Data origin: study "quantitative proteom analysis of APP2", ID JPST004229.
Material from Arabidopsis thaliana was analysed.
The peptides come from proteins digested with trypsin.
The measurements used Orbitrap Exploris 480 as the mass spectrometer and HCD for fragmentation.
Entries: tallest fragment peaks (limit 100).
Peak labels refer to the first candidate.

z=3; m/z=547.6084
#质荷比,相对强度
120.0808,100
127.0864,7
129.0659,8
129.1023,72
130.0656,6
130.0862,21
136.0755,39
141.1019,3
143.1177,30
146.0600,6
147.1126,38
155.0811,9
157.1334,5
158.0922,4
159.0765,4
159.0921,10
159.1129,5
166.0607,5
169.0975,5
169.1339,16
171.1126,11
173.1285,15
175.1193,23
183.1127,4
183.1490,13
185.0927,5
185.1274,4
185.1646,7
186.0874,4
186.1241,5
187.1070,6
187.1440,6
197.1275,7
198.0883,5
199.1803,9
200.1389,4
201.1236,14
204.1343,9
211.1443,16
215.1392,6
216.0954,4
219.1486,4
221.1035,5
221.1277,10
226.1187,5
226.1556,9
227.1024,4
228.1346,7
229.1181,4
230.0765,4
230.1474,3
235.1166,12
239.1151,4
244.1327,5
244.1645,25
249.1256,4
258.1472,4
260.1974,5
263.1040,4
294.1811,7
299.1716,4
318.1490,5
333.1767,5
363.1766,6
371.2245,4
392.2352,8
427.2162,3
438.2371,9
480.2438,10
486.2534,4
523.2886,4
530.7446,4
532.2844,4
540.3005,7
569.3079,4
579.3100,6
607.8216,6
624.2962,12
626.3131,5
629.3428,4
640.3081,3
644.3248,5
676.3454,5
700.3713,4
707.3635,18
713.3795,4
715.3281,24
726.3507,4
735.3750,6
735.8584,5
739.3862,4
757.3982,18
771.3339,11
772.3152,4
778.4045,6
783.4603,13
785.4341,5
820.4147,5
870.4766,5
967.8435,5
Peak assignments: 147.11 is y1; 169.10 is y2++; 438.24 is y3; 624.30 is y5; 771.33 is y6; 129.07 is b2; 226.12 is b3; 363.18 is b4; 644.32 is b7; 757.40 is b8; 870.48 is b9; 129.10 is y1-H2O; 130.09 is y1-NH3; 820.41 is y7-CH4SO; 626.31 is b7-H2O; 739.39 is b8-H2O; 159.09 is imm(W)
Candidate: GAPHPPSLLM[Oxidation]ADTW[Trp->Kynurenin]K, probability 0.90
Mods: oxidation on M10 and oxidation to kynurenine on W14; Precursor error: +0.3 ppm; Explained intensity: 25%; Bond coverage: 10 of 14; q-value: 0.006; Stretches of unproven order: G1-A2, P5-S7, A11-D12